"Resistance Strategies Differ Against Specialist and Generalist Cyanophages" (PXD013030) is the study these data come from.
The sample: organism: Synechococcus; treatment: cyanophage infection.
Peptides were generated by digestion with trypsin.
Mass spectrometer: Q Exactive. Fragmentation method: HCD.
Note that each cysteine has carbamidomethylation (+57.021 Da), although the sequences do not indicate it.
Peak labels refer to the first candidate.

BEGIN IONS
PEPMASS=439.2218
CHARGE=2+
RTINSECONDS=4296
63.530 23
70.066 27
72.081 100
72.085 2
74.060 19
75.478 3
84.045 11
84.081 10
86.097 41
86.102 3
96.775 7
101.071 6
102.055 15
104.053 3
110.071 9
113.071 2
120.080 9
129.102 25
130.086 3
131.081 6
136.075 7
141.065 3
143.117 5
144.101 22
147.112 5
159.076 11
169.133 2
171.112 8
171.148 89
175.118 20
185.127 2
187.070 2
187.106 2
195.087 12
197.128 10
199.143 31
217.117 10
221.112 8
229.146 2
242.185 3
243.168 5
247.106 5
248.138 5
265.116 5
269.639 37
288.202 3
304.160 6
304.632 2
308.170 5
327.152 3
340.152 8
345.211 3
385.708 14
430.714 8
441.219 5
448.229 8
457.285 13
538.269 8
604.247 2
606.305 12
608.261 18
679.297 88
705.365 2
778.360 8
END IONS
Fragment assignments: 175.118 y1 | 288.202 y2 | 448.229 y3 | 608.261 y4 | 304.632 y4(2+) | 679.297 y5 | 340.152 y5(2+) | 778.360 y6 | 199.143 b2 | 171.148 a2 | 242.185 a3 | 143.117 VA-CO internal | 171.112 VA internal | 72.081 immonium V | 86.097 immonium L/I
Plausible peptides: {"VVACCLR": "99%"}
PTMs: only the fixed ones
Chemical formula: C35H64N12O10S2
Theoretical neutral mass: 876.4310 Da
Precursor mass error: -2.2 ppm
Bond coverage: 6 of 6
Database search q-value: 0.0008
Residues whose order the peaks leave open: none